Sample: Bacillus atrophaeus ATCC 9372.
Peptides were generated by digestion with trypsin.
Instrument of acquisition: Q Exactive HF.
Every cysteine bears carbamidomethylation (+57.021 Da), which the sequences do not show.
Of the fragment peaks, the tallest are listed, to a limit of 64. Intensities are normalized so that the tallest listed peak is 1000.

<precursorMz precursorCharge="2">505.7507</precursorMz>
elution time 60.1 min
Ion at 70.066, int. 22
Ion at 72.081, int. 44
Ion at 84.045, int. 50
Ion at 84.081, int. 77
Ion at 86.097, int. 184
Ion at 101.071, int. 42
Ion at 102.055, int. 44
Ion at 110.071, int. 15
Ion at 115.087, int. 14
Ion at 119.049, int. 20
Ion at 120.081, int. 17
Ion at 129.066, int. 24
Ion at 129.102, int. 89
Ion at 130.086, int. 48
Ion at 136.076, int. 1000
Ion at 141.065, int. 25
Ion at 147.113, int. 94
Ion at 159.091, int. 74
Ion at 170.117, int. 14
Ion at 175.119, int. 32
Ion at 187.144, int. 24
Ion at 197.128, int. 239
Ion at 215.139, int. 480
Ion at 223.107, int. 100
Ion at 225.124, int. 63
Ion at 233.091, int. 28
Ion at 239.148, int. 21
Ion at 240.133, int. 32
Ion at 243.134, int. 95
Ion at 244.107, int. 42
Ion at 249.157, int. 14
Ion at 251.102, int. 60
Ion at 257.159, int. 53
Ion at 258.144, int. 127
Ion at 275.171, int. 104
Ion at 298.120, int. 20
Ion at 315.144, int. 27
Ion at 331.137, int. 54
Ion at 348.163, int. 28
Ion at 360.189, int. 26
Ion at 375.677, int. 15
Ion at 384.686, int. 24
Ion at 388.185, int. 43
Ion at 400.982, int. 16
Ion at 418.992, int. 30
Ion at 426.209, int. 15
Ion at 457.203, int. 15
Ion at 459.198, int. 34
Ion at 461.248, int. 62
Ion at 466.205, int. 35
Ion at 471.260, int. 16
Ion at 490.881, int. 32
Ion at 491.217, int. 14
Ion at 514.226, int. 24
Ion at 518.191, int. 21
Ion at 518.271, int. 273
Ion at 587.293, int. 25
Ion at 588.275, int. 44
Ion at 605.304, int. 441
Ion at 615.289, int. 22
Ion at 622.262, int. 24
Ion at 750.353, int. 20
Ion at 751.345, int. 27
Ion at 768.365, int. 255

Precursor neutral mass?
Neutral mass: 1009.487 Da; formula: (m/z − 1.00728) × 2.

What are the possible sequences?
ELYSGWQK (prob. 0.99)

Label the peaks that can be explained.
[(84.045, "imm E-H2O"), (84.081, "imm K-NH3"), (86.097, "imm L/I"), (101.071, "imm Q"), (102.055, "a1"), (129.102, "y1-H2O"), (130.086, "y1-NH3"), (136.076, "imm Y"), (147.113, "y1"), (159.091, "imm W"), (215.139, "a2"), (223.107, "int YS-CO"), (225.124, "b2-H2O"), (233.091, "int YS-H2O"), (243.134, "b2"), (244.107, "int GW"), (251.102, "int YS"), (257.159, "y2-H2O"), (258.144, "y2-NH3"), (275.171, "y2"), (315.144, "int WQ"), (331.137, "int SGW"), (384.686, "y6(2+)"), (388.185, "b3-H2O"), (459.198, "int SGWQ"), (461.248, "y3"), (518.271, "y4"), (587.293, "y5-H2O"), (588.275, "y5-NH3"), (605.304, "y5"), (750.353, "y6-H2O"), (751.345, "y6-NH3"), (768.365, "y6")]